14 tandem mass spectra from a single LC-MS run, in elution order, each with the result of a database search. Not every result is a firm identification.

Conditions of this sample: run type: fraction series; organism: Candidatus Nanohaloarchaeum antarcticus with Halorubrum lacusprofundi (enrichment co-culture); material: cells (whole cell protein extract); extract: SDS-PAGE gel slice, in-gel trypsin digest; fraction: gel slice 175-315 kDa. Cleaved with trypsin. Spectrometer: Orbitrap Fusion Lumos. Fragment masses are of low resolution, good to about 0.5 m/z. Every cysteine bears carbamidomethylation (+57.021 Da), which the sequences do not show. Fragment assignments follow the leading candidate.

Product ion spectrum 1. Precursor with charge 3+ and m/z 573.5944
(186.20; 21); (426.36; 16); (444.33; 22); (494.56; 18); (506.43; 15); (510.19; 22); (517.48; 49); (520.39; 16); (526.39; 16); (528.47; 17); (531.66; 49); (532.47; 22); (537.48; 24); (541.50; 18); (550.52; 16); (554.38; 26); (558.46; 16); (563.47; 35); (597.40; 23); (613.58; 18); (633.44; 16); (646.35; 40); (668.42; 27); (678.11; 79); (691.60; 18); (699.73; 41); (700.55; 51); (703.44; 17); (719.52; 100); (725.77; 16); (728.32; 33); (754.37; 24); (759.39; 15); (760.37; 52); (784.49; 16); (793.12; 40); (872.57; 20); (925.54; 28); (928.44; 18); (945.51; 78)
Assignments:
b3++: 186.20
b5: 597.40
b6: 668.42
b9: 925.54
b10++: 531.66
b11++: 613.58
b12++: 678.11
b13++: 728.32
b13-H2O++: 719.52
b14++ or y6: 793.12
Likeliest peptide: TRLPEAAGEHYETED selected as M+1
Estimated confidence: firm
Not ruled out: none in contention
Formula: C72H108N20O29
Monoisotopic mass: 1716.7591 Da
Explained intensity: 35%
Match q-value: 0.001

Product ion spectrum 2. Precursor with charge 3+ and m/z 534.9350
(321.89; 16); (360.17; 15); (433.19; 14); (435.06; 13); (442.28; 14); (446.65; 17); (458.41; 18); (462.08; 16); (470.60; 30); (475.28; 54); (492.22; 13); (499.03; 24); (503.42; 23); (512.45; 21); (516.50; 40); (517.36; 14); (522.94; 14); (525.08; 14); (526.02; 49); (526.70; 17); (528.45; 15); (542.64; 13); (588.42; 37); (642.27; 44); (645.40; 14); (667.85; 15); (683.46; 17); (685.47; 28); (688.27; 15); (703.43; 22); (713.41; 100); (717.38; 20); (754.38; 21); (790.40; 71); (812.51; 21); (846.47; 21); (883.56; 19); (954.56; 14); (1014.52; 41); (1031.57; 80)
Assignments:
y4: 360.17
y5: 475.28
y6: 588.42
y7: 703.43
y8: 790.40
b5: 642.27
b5++: 321.89
b6: 713.41
b7: 812.51
b9: 1014.52
b9-H2O++: 499.03
Likeliest peptide: REIENAVSDIDGAGR selected as M+1
Estimated confidence: firm
Not ruled out: none in contention
Formula: C64H108N22O26
Monoisotopic mass: 1600.7805 Da
Explained intensity: 42%
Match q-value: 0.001

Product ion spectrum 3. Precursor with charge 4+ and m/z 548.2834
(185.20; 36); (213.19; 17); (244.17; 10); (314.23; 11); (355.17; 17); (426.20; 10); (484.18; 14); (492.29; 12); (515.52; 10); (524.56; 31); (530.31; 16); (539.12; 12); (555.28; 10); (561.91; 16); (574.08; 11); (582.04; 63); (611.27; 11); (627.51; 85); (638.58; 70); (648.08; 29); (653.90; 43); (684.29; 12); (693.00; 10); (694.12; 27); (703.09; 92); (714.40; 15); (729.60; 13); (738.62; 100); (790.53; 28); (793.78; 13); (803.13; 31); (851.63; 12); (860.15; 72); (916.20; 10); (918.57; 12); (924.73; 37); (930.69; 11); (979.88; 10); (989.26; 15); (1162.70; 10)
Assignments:
y4: 530.31
y5: 627.51
y6: 790.53
y7: 918.57
y8++: 524.56
y9: 1162.70
y9++: 582.04
y10++: 638.58
y10+++: 426.20
y11++: 703.09
y12++: 738.62
y13++: 803.13
y14++: 860.15
y14+++: 574.08
y15++: 924.73
y16++: 989.26
y17+++: 693.00
b2: 213.19
b6: 714.40
y11-H2O++: 694.12
y12-H2O++: 729.60
a2: 185.20
a3 or y5++: 314.23
Likeliest peptide: LVEENEAEIDEKYPNLKR selected as M+1
Estimated confidence: firm
Not ruled out: none in contention
Formula: C95H153N25O34
Monoisotopic mass: 2188.1012 Da
Explained intensity: 76%
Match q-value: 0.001

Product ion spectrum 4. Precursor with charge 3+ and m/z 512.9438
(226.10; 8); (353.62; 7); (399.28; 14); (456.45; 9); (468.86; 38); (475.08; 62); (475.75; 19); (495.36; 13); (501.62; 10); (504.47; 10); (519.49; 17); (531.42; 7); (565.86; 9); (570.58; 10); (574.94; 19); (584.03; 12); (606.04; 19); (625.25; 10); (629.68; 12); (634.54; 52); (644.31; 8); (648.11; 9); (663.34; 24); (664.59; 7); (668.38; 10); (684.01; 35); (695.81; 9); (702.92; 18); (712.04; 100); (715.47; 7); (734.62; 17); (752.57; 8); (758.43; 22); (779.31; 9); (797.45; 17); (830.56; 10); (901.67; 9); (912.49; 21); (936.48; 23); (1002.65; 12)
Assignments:
y4: 531.42
y5: 644.31
y6: 715.47
y7: 830.56
y8: 901.67
y9: 1002.65
y9++: 501.62
y10++: 570.58
y11++: 606.04
y12++: 663.34
y13++: 712.04
y13+++: 475.08
b7++: 353.62
b13++: 695.81
y13-H2O++: 702.92
Likeliest peptide: IPDAHTADALIRDK selected as M+1
Estimated confidence: firm
Not ruled out: none in contention
Formula: C66H110N20O22
Monoisotopic mass: 1534.8104 Da
Explained intensity: 43%
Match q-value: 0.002

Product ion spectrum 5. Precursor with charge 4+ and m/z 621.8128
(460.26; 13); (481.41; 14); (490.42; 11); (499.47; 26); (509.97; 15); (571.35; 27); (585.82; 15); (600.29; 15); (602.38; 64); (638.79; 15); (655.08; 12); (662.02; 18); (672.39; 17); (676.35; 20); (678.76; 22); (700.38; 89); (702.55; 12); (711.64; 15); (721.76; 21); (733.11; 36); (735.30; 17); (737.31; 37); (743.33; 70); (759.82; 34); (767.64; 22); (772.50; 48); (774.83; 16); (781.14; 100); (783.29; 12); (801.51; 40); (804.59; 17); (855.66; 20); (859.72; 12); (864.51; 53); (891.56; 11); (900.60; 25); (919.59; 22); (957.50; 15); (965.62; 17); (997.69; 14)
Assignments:
y5: 602.38
y7: 772.50
y8: 919.59
y9++: 509.97
y14++: 767.64
y17++: 957.50
y19+++: 700.38
y20+++: 743.33
y21+++: 781.14
b14++: 733.11
Likeliest peptide: AALEAIDHKGDDLDVM[Oxidation]AVSDRPK selected as M+2
Estimated confidence: firm
Not ruled out: none in contention
Formula: C104H172N30O38S
Monoisotopic mass: 2481.2170 Da
Explained intensity: 45%

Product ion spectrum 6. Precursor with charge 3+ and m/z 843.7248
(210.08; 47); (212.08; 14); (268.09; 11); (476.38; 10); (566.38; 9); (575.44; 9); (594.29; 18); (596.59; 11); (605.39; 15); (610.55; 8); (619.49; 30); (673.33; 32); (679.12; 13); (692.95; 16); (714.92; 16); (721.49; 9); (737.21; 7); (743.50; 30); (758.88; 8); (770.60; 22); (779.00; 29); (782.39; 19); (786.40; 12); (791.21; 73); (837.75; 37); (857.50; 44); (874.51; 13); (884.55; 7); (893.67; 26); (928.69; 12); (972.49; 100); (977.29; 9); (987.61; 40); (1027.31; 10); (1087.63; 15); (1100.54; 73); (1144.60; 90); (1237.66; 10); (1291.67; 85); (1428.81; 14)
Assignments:
y4: 476.38
y5: 575.44
y7: 743.50
y10: 1087.63
y11: 1144.60
y12: 1291.67
y13: 1428.81
y13++: 714.92
y17++: 928.69
b7: 673.33
b8: 786.40
b11: 1100.54
b12: 1237.66
b12++: 619.49
b13++: 692.95
b14++: 721.49
b17++: 893.67
b20++: 1027.31
b12-H2O++: 610.55
b17-H2O++: 884.55
b15++ or y14++: 779.00
y8 or b9: 857.50
b10 or y9: 972.49
b19++ or y18-H2O++: 977.29
p-H2O+++: 837.75
Likeliest peptide: ARDSAGDIADQHFGDDNPAVVMAR selected as M+1
Estimated confidence: firm
Not ruled out: none in contention
Formula: C104H162N34O38S
Monoisotopic mass: 2527.1510 Da
Explained intensity: 70%
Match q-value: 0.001

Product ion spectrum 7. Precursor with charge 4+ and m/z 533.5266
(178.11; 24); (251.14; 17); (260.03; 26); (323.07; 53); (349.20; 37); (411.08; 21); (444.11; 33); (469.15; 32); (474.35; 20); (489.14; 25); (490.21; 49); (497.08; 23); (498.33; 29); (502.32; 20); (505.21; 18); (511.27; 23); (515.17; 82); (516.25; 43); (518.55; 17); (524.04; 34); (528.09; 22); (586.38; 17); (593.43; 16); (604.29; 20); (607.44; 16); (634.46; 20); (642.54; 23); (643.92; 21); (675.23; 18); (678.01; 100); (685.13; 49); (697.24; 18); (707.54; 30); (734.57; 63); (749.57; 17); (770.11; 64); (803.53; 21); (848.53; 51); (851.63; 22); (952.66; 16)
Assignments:
y9++: 528.09
y11++: 642.54
y12++: 678.01
y13++: 734.57
y13+++: 490.21
y14++: 770.11
y15++: 851.63
b4-H2O: 411.08
Likeliest peptide: EAIDYALANDRDSVTLVHK selected as M+1
Estimated confidence: good
Not ruled out: none in contention
Formula: C92H148N26O32
Monoisotopic mass: 2129.0753 Da
Explained intensity: 29%
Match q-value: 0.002

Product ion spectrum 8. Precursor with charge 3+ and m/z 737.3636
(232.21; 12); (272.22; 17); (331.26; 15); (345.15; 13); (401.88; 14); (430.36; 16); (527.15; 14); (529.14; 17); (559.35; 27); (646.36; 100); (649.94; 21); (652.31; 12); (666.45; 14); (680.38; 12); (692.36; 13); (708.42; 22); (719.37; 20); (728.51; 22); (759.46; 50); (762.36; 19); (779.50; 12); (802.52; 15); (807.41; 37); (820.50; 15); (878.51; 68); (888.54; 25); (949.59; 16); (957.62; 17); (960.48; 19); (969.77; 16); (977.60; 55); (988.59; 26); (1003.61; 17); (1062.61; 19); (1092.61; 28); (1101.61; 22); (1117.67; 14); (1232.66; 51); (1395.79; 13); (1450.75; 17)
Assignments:
y2: 232.21
y3: 331.26
y4: 430.36
y5: 559.35
y6: 646.36
y7: 759.46
y8: 888.54
y9: 1003.61
y10: 1117.67
y11: 1232.66
y12++: 666.45
b7: 708.42
b8: 807.41
b9: 878.51
b11: 1092.61
b14: 1450.75
a7: 680.38
a8: 779.50
y18+++ or b13-H2O++: 652.31
b10 or y18++: 977.60
Likeliest peptide: AALAEHDVAVDNDELSEVVGR selected as M+1
Estimated confidence: firm
Not ruled out: none in contention
Formula: C92H149N27O36
Monoisotopic mass: 2208.0659 Da
Explained intensity: 64%
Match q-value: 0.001

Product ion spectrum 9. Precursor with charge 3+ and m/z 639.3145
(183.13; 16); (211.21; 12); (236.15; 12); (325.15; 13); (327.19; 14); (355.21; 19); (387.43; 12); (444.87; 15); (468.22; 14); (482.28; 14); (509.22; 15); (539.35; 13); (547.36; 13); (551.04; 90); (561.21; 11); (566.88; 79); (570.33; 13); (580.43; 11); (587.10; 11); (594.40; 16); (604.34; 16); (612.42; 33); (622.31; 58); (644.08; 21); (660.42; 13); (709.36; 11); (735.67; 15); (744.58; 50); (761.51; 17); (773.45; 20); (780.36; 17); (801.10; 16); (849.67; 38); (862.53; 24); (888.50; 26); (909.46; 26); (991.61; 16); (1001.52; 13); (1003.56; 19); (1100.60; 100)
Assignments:
y7: 773.45
y7++: 387.43
y8: 888.50
y8++: 444.87
y9: 1003.56
y10: 1100.60
y10++: 551.04
y11++: 644.08
y13++: 744.58
y14++: 801.10
y15++: 849.67
y15+++: 566.88
b6-H2O: 612.42
b16-H2O++: 862.53
Likeliest peptide: FAPINSWPDN[Deamidated]GNLDKAR
Estimated confidence: fair
Not ruled out: FAPLNSWPDN[Deamidated]GNLDKAR, speculative
These differ only by I and L, which have the same mass.

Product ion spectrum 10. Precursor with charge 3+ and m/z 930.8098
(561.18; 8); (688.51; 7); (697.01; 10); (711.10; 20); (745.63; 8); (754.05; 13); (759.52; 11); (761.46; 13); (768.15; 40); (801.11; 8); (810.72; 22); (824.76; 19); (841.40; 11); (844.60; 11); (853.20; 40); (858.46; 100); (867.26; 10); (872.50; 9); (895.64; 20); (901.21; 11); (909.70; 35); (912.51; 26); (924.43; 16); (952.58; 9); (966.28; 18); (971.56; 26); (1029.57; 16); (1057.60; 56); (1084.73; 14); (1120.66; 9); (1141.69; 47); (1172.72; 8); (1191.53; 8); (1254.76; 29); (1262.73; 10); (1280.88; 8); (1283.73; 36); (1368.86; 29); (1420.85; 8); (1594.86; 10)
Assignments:
y7: 761.46
y8: 858.46
y9: 971.56
y10: 1084.73
y11: 1141.69
y12: 1254.76
y13: 1368.86
b7: 759.52
b8: 872.50
b10: 1057.60
b12: 1283.73
b13: 1420.85
b13++: 711.10
b14++: 768.15
b15++: 824.76
b16++: 853.20
b17++: 909.70
b18++: 966.28
y8-NH3: 841.40
b9-NH3: 912.51
a10: 1029.57
p-H2O+++: 924.43
Likeliest peptide: VASERSELGQPEHNLGLLPGWGGTQR selected as M+2
Estimated confidence: good
Not ruled out: VASERSELGQPEHN[Deamidated]LGLLPGWGGTQR selected as M+1, speculative
Either deamidation, or the instrument picked a heavier isotope.
Formula: C120H190N38O39
Monoisotopic mass: 2787.4052 Da
Explained intensity: 77%

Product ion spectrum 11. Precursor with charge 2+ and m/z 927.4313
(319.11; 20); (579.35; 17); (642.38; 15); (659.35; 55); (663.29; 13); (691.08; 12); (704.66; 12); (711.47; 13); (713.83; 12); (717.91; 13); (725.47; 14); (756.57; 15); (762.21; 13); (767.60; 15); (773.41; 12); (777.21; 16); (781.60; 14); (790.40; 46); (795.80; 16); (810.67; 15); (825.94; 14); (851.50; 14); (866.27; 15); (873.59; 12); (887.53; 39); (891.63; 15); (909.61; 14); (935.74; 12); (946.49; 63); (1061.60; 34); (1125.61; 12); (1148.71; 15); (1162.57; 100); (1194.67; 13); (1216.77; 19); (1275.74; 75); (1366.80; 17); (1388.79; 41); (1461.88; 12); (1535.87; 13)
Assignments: no ion series assigned
Likeliest peptide: unknown

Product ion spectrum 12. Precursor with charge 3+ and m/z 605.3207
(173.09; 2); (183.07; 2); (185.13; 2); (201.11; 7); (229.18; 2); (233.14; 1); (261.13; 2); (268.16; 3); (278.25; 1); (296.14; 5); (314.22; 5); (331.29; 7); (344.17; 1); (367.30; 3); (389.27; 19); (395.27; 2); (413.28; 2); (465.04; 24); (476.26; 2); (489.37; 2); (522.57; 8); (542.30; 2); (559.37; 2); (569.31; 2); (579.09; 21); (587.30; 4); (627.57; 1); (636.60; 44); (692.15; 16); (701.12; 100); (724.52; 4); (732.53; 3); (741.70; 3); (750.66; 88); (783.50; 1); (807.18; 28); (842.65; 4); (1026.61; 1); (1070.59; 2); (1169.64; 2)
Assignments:
y2: 331.29
y4: 559.37
y9++: 465.04
y10++: 522.57
y11++: 579.09
y12++: 636.60
y13++: 701.12
y14++: 750.66
y15++: 807.18
y16++: 842.65
b2: 201.11
b3: 314.22
b4: 413.28
b11: 1070.59
y13-H2O++: 692.15
b3-H2O: 296.14
b4-H2O: 395.27
a2: 173.09
Likeliest peptide: EAIVEDLDGAGALLDRR selected as M+1
Estimated confidence: firm
Not ruled out: none in contention
Formula: C76H129N23O28
Monoisotopic mass: 1811.9377 Da
Explained intensity: 85%
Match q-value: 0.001

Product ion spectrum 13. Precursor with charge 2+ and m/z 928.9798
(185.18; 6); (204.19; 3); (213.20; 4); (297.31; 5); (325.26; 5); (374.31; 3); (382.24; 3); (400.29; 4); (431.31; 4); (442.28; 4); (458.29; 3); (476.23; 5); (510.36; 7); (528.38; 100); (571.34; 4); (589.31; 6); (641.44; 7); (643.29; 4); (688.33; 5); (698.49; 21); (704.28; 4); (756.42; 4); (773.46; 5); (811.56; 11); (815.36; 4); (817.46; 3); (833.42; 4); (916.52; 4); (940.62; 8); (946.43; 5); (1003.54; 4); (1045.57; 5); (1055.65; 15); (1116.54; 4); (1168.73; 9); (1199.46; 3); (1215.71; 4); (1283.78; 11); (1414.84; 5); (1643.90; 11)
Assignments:
y2: 204.19
y4: 374.31
y5: 431.31
y6: 528.38
y7: 641.44
y8: 698.49
y9: 811.56
y10: 940.62
y11: 1055.65
y12: 1168.73
y13: 1283.78
y14: 1414.84
y17: 1643.90
b2: 213.20
b5: 442.28
b7: 688.33
b9: 916.52
b10: 1045.57
b12: 1215.71
y6-H2O: 510.36
y15-H2O++: 756.42
a2: 185.18
a8: 773.46
Likeliest peptide: VLGGDMDLDEIGIPGGIGK selected as M+1
Estimated confidence: firm
Not ruled out: none in contention
Formula: C80H134N20O28S
Monoisotopic mass: 1854.9397 Da
Explained intensity: 78%
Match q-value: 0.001

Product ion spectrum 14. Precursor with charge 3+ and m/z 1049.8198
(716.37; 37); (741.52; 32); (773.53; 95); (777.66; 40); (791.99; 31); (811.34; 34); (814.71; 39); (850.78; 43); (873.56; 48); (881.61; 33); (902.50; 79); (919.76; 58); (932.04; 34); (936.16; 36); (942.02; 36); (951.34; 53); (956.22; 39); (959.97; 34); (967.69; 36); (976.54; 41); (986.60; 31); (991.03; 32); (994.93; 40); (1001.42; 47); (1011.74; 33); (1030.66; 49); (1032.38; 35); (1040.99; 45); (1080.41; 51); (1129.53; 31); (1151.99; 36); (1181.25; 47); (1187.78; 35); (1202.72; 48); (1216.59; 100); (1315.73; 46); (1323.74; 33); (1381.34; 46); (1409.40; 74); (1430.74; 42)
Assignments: no ion series assigned
Likeliest peptide: not identified